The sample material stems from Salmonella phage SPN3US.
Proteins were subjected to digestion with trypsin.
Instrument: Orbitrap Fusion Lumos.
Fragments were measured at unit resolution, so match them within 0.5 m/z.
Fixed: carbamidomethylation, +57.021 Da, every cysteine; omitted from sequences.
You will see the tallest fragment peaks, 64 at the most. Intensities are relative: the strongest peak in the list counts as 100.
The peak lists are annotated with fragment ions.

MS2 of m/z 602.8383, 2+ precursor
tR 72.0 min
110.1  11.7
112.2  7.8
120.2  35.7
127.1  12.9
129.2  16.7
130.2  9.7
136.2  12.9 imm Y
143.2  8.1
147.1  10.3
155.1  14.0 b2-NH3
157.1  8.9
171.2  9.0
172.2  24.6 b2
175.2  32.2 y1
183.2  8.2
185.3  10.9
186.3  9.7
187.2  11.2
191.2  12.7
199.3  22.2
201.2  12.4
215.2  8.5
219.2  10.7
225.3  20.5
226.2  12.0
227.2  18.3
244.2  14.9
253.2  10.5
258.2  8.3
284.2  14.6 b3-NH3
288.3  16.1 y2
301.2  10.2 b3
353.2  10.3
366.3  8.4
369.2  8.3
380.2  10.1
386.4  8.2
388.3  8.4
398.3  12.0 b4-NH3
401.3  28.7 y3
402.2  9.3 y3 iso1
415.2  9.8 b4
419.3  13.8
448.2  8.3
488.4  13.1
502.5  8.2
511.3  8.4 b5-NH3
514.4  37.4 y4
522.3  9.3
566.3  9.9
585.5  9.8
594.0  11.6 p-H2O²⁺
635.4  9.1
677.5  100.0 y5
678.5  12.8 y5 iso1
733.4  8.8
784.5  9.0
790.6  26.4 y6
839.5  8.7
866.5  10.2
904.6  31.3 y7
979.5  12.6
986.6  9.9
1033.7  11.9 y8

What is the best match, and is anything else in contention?
GNENIYLLLR
Conf.: 99%